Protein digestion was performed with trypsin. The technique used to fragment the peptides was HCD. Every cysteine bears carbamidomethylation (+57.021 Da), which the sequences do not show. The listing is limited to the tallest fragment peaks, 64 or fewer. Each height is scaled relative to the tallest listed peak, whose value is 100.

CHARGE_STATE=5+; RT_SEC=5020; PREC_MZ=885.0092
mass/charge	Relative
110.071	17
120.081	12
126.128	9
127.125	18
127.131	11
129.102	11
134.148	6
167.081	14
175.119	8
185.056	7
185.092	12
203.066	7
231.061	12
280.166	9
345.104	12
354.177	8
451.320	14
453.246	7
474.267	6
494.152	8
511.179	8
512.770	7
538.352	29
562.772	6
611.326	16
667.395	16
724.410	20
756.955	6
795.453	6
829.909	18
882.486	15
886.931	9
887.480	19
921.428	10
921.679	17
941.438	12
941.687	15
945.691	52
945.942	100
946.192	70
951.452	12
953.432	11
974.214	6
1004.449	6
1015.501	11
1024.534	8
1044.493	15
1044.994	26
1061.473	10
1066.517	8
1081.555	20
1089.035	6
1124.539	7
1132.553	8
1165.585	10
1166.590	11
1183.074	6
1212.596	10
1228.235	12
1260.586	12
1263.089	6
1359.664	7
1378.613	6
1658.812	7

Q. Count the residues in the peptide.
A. Peptide length = 38 residues.

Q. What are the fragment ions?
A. y6 (724.410), y9 (1081.555), y7 (887.480), y14^2+ (829.909), immonium H (110.071), y5 (611.326), b3 (345.104), immonium F (120.081), b2 (231.061), y31^3+ (1228.235), y16^2+ (951.452), y17^2+ (1015.501), y10 (1212.596), y15^2+ (886.931), y1 (175.119), b5-H2O (511.179), y8 (1024.534), y19^2+ (1132.553), y8^2+ (512.770), y11 (1359.664), a2 (203.066), y14 (1658.812), y20^2+ (1183.074), y18^2+ (1089.035), y21^2+ (1263.089), y4 (474.267)

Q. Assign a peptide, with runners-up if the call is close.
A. {"DDNPSLPPFERPEAEAMCTSFKENPTTFMGHYLHEVAR": "99%"}

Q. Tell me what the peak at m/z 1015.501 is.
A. The signal at m/z 1015.501 corresponds to y17^2+, namely the last 17 residues (KENPTTFMGHYLHEVAR), charge 2+.